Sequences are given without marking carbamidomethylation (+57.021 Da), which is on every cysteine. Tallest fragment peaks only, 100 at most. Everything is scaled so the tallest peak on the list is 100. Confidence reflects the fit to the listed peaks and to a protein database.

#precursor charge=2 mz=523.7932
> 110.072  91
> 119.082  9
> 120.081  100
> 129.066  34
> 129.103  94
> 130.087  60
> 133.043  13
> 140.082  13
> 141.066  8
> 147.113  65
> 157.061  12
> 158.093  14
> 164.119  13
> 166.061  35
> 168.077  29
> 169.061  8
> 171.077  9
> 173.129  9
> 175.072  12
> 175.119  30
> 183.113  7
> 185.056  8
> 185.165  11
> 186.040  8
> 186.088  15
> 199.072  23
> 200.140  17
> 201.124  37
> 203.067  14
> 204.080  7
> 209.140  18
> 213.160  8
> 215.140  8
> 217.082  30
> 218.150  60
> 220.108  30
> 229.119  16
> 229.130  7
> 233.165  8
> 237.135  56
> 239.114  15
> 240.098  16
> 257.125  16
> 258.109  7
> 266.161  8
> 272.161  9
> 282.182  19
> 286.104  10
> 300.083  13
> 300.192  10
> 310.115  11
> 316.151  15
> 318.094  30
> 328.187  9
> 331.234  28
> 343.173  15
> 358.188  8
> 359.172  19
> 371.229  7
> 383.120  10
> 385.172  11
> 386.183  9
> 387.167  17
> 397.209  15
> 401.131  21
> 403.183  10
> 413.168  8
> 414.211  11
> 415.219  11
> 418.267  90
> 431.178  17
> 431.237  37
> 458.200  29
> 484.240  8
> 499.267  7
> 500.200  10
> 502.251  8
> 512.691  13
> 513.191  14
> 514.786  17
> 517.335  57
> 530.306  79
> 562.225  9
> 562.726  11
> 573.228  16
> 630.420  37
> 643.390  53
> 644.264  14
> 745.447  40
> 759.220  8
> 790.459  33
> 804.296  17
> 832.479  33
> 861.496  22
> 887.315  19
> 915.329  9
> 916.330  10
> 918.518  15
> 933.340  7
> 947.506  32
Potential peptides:
1. QGAFLVNAAR (99%)
Calculated monoisotopic mass: 1045.5669 Da | Precursor error: +4.7 ppm | Explained intensity: 25% | Cleavages seen: 7 of 9 | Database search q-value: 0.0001 | Protein: C-terminal-binding protein 2 (Ctbp2, P56546) | Position in protein: 263-272 | Taxon: Mus musculus | Observed mass: 1045.572 Da
Ion assignments: 175.119 [y1]; 431.237 [y4]; 530.306 [y5]; 643.390 [y6]; 790.459 [y7]; 861.496 [y8]; 918.518 [y9]; 186.088 [b2]; 257.125 [b3]; 414.211 [y4-17]; 168.077 [b2-18]; 169.061 [b2-17]; 239.114 [b3-18]; 240.098 [b3-17]; 386.183 [b4-18]; 387.167 [b4-17]; 499.267 [b5-18]; 158.093 [a2]; 229.130 [a3]; 514.786 [prec-18^2+]; 120.081 [F immonium]

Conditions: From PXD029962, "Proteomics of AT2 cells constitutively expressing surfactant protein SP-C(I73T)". This one is from Mus musculus. Sample conditions: strain: C57BL/6J; material: isolated lung alveolar type 2 cells; genotype: Sftpc I73T knock-in (I73T/CreERT). The protease here was trypsin. The fragmentation method was HCD, and the measurements were made on Q Exactive HF.